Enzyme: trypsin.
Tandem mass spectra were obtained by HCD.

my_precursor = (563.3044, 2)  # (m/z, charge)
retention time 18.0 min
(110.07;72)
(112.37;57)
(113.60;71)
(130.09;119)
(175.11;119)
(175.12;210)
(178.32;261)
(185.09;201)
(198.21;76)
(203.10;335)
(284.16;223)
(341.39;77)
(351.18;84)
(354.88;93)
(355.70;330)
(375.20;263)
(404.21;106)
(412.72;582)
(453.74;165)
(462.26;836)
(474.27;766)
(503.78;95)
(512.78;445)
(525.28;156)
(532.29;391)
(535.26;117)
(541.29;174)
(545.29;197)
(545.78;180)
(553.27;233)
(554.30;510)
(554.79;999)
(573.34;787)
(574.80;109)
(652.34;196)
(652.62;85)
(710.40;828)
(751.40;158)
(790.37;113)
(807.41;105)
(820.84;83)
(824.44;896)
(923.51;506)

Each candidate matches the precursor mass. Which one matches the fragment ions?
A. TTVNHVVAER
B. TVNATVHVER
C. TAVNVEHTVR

A fits best. In terms of matched b and y ions, the counts are 15 for A, 2 for B and 2 for C.

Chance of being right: 0.99
Interpreted peaks:
prec-NH3^2: 554.79
y_7: 824.44
y_8^2: 462.26
y_6: 710.40
y_5: 573.34
y_4: 474.27
y_7^2: 412.72
prec-H2O^2: 554.30
y_8: 923.51
y_9^2: 512.78
b_2: 203.10
y_6^2: 355.70
y_3: 375.20
b_5: 553.27
b_3-H2O: 284.16
y_1: 175.12
b_2-H2O: 185.09
b_6: 652.34
y_8-NH3^2: 453.74
b_7: 751.40
a_5: 525.28
a_2: 175.11
b_5-H2O: 535.26
y_7-NH3^2: 404.21
y_7-NH3: 807.41
y_9-H2O^2: 503.78
int VNH: 351.18
imm(H): 110.07